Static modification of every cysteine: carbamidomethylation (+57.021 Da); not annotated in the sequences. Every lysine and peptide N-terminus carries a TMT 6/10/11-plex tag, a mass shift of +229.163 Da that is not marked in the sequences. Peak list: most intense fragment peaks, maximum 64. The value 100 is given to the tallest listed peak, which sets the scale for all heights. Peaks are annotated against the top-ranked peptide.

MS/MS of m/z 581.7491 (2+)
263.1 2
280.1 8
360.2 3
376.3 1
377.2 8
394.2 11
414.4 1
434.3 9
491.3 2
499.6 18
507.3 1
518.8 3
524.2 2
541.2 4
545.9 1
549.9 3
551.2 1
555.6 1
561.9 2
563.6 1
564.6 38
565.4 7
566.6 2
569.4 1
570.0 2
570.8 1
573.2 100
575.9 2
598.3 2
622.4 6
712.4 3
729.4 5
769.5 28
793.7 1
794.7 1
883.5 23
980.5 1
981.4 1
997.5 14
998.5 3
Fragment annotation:
y2 +NM[Oxidation] 280.1
y3 +N 394.2
y4 +F 541.2
y5 +G 598.3
y6 +M 729.4
b2 +GM[Oxidation] 434.3
b3 +M 565.4
b4 +G 622.4
b5 +F 769.5
b6 +N 883.5
b7 +N 997.5
y2-17 263.1
y3-17 377.2
y6-17 712.4
b7 M+1 998.5
Ranking: {"GM[Oxidation]MGFNNM[Oxidation]": "confident"}
Mass error: +1.4 ppm | Matched intensity: 41% | Bond coverage: 6 of 7 | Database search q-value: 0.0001 | Neutral mass: 1161.484 Da | Order not fixed by the main ion series: G1-M2

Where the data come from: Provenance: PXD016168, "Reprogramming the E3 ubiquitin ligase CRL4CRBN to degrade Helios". The sample derives from Homo sapiens. Sample details: run type: fraction series; strain: Jurkat; material: cells; health: T-cell acute lymphoblastic leukemia cell line; time: 4 hours; tmt channels: vehicle (DMSO) x3, ALV1 1 µM, ALV2 1 µM; fraction: 21. Protein digestion was performed with trypsin. Spectra from Orbitrap Fusion Lumos, fragmentation method CID. Fragment masses are of low resolution, good to about 0.5 m/z.